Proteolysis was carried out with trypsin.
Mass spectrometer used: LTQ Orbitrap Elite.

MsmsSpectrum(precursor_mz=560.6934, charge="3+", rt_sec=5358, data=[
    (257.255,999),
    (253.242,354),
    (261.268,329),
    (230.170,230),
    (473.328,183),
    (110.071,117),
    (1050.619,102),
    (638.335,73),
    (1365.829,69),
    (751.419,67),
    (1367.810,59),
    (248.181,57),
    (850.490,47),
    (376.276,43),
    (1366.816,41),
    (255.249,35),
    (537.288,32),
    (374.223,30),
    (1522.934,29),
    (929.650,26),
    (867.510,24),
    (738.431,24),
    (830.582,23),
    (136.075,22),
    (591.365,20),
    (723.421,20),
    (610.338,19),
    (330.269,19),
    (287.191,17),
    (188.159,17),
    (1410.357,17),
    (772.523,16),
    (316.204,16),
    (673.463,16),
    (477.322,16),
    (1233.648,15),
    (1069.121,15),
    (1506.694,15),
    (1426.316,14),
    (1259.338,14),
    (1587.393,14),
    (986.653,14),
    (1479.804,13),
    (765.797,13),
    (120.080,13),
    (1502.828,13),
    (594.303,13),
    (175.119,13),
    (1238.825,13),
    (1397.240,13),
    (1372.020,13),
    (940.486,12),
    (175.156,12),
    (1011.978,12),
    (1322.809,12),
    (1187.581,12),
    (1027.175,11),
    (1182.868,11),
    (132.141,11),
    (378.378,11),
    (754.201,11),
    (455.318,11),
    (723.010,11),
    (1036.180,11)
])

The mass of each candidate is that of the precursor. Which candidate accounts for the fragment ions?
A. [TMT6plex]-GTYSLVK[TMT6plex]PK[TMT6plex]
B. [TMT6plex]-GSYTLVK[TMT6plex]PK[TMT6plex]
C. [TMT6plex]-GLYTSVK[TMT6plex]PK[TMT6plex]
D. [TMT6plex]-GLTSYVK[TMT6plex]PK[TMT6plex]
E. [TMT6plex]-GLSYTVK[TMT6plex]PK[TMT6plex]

Selected: B, [TMT6plex]-GSYTLVK[TMT6plex]PK[TMT6plex].

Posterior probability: 0.99
Ions assigned: 230.170 (whole tag), 473.328 (y(2)), 638.335 (b(4)), 751.419 (b(5)), 850.490 (b(6)), 376.276 (y(1)), 537.288 (b(3)), 374.223 (b(2)), 929.650 (y(4)), 830.582 (y(3)), 136.075 (imm(Y)), 723.421 (a(5)), 610.338 (a(4)), 287.191 (b(1)), 455.318 (y(2)-H2O)